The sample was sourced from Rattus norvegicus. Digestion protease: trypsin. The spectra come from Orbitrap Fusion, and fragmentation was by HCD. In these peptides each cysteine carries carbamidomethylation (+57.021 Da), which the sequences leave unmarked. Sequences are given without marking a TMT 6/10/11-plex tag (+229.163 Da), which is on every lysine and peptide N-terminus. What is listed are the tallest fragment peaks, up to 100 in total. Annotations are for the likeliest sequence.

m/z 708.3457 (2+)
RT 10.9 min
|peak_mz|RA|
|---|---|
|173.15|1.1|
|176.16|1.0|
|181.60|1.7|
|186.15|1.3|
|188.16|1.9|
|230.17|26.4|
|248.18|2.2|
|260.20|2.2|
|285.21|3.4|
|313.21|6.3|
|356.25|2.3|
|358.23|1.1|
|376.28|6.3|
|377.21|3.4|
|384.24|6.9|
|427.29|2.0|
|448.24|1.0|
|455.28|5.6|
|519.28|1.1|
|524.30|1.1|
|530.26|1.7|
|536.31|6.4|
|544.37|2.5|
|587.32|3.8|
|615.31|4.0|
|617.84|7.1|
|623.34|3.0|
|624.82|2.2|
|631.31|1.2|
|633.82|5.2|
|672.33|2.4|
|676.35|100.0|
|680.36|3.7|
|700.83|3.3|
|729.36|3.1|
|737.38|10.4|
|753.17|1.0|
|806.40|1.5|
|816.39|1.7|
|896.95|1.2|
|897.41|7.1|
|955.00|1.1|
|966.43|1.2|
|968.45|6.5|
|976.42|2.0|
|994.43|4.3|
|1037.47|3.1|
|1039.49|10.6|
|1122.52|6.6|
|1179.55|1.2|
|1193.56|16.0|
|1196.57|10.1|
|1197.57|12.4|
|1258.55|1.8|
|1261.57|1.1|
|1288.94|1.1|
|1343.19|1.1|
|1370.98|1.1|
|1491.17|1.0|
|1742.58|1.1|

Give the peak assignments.
y1 376.28; y2 536.31; y3 623.34; y4 680.36; y5 737.38; y6 897.41; y7 968.45; y8 1039.49; b1 377.21; b2 448.24; b3 519.28; b2-CH4SO 384.24; b3-CH4SO 455.28; b4-CH4SO 615.31; b5-CH4SO 672.33; b6-CH4SO 729.36; b7-CH4SO 816.39; b8-CH4SO 976.42; precursor-CH4SO^2 676.35; intact tag 230.17

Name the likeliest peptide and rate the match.
M[Oxidation]AACGGSCK, 0.99

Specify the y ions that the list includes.
y1, y2, y3, y4, y5, y6, y7 and y8.

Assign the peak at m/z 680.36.
The ion y4 gives the peak at m/z 680.36; it corresponds to the last 4 residues (GSCK), charge 1+.

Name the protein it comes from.
E3 ubiquitin-protein ligase (Dtx3, A0A0G2JYQ5), residues 8 to 16.